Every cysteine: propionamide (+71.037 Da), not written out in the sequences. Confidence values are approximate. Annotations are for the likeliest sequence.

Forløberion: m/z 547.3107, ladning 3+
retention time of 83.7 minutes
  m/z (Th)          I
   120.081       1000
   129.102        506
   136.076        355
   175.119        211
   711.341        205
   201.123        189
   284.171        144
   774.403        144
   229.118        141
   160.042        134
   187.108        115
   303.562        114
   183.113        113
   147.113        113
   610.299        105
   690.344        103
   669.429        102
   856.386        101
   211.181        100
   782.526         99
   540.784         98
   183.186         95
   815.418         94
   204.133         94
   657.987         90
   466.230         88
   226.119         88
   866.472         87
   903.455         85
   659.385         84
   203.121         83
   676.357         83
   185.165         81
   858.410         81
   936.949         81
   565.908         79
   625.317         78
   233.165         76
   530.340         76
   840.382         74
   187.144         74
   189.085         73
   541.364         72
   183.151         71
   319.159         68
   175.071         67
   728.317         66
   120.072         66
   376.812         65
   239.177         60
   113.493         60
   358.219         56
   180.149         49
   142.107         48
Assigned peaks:
y1 175.119
y5 610.299
y6 711.341
y7 858.410
b6 669.429
imm. F 120.081
imm. Y 136.076
Possible sequences:
1. KVSIIQLFTNASYR, 0.90
Modified residues: none
Error: +0.6 ppm
From protein: Solute carrier family 2, facilitated glucose transporter member 2 (SLC2A2, P58351)
Residues: 286-299
Order taken from the database: K1-Q6, N10-Y13

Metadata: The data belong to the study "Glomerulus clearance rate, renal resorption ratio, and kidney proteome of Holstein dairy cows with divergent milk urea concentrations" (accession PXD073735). Derived from Bos taurus. The sample: strain: German Holstein; material: kidney cortex and medulla; medium: total mixed ration, 15% crude protein. Cleaved with trypsin. These spectra were measured on Q Exactive HF.